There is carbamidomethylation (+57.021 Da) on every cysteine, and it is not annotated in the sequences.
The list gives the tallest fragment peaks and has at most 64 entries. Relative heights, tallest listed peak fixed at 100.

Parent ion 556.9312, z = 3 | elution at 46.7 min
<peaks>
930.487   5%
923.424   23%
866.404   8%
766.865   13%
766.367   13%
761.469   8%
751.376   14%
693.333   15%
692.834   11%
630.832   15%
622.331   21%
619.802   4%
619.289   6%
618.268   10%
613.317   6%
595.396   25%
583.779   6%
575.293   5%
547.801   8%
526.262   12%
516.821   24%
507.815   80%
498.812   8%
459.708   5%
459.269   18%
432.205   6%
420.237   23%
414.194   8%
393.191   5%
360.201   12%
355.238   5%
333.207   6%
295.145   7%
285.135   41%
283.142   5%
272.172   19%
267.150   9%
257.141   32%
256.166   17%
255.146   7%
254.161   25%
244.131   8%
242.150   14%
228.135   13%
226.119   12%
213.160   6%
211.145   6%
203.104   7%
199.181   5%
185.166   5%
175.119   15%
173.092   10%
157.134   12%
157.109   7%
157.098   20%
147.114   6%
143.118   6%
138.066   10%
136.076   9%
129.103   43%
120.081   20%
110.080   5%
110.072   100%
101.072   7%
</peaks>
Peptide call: HFFADKGDEYVNAR (confidence 99%)
Modifications: none | Formula: C75H105N21O23 | Mass error: +1.5 ppm | Bond coverage: 12 of 13 | From protein: Uncharacterized protein (AXG93_885s1090, A0A176WCY1) | Organism: Marchantia polymorpha | Residues the ladder does not order: N12-A13
Explained peaks: immonium H (110.07); b2 (285.14); a2 (257.14); y8 (923.42); y5 (622.33); immonium F (120.08); y4 (459.27); y12^2+ isotope (693.33); y1 (175.12); y6 (751.38); y13^2+ isotope (766.87); y13^2+ (766.37); y9^2+ (526.26); y3 (360.20); y12^2+ (692.83); b5 (618.27); FF-CO internal (267.15); immonium Y (136.08); b3-H2O (414.19); y7 (866.40); DK internal (244.13); FF internal (295.15); y1-H2O (157.11); y10^2+ (583.78); b3 (432.21); y11^2+ (619.29); b8^2+ (459.71); b7-H2O^2+ (393.19)

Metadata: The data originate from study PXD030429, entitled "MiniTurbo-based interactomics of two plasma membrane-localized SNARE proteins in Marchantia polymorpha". Origin (species): Marchantia polymorpha. Protease used: trypsin. Spectra were recorded on Q Exactive using HCD fragmentation.